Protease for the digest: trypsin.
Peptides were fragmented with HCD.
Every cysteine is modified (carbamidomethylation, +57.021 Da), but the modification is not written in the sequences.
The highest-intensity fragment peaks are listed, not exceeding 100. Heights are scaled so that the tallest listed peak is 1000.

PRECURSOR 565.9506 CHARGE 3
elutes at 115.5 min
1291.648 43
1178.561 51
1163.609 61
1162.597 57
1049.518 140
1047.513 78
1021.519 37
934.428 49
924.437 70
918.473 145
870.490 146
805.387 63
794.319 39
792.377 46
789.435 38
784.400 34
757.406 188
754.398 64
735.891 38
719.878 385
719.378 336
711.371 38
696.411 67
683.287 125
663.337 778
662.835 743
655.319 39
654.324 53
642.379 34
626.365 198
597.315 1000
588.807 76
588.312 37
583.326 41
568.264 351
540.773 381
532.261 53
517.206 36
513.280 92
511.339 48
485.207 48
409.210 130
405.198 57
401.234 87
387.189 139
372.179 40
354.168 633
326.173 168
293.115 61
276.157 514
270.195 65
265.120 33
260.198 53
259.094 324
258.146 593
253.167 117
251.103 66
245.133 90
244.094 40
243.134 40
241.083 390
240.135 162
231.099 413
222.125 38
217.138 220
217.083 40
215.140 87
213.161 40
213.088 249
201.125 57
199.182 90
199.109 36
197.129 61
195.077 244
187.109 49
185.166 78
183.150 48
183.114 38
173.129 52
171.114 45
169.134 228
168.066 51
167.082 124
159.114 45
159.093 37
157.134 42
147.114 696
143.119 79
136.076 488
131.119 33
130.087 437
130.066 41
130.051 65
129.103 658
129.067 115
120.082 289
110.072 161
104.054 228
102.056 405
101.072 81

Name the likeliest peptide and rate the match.
EELMLRLQDYEEK
Reliability: 99%

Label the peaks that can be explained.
[(147.114, "y1"), (276.157, "y2"), (405.198, "y3"), (568.264, "y4"), (683.287, "y5"), (924.437, "y7"), (540.773, "y8(2+)"), (597.315, "y9(2+)"), (662.835, "y10(2+)"), (719.378, "y11(2+)"), (259.094, "b2"), (372.179, "b3"), (1291.648, "b10"), (129.103, "y1-18"), (130.087, "y1-17"), (258.146, "y2-18"), (387.189, "y3-18"), (794.319, "y6-17"), (532.261, "y8-17(2+)"), (588.312, "y9-18(2+)"), (588.807, "y9-17(2+)"), (654.324, "y10-17(2+)"), (241.083, "b2-18"), (354.168, "b3-18"), (485.207, "b4-18"), (754.398, "b6-18"), (102.056, "a1"), (231.099, "a2"), (215.140, "internal EL-28"), (217.138, "internal LM-28"), (243.134, "internal EL"), (244.094, "internal QD"), (245.133, "internal LM"), (265.120, "internal YE-28"), (270.195, "internal LR"), (293.115, "internal YE"), (401.234, "internal MLR"), (511.339, "internal LRLQ"), (513.280, "internal RLQD"), (101.072, "imm. Q"), (104.054, "imm. M"), (136.076, "imm. Y"), (663.337, "y10(2+) isotope"), (719.878, "y11(2+) isotope")]

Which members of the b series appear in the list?
b2, b3 and b10.

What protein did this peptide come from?
Ezrin (EZR, P15311), residues 345 to 357.

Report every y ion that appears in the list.
y1, y2, y3, y4, y5, y7, y8, y9, y10 and y11.